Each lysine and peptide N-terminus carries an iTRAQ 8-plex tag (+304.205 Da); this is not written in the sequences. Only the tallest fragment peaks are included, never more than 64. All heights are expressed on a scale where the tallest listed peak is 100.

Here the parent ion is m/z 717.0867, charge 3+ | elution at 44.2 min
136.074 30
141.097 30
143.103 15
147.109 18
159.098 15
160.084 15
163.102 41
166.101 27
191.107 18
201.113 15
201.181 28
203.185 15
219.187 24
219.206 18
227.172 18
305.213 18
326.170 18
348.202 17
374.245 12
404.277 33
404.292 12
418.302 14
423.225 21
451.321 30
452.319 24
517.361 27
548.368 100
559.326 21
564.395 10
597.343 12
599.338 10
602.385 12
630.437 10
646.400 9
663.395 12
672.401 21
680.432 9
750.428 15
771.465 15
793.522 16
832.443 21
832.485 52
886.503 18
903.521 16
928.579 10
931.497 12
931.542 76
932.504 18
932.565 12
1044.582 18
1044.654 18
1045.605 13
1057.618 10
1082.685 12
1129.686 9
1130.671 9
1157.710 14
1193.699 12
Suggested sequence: VIEEGVILIESDPK
Probability: 0.99
Modified residues: only the fixed ones; Molecular formula: C83[13C]14H165N21[15N]2O30; Calculated monoisotopic mass: 2148.2503 Da; Intensity explained: 33%; Backbone bonds with an ion: 10 of 13; Organism: Thermococcus eurythermalis; Neutral mass: 2148.238 Da
Fragment assignments: {"548.368": "y2", "931.542": "b6", "832.485": "b5", "404.277": "b1", "451.321": "y1", "517.361": "b2", "305.213": "cleaved tag", "750.428": "y4", "1157.710": "b8", "663.395": "y3", "646.400": "b3"}

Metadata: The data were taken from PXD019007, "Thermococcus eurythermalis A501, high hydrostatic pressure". In terms of species, the sample is from Thermococcus eurythermalis. Sample conditions: strain: A501; material: cells; medium: Thermococcales rich medium; genome: CP008887-CP008888. Digestion enzyme: trypsin. Measured on TripleTOF 5600.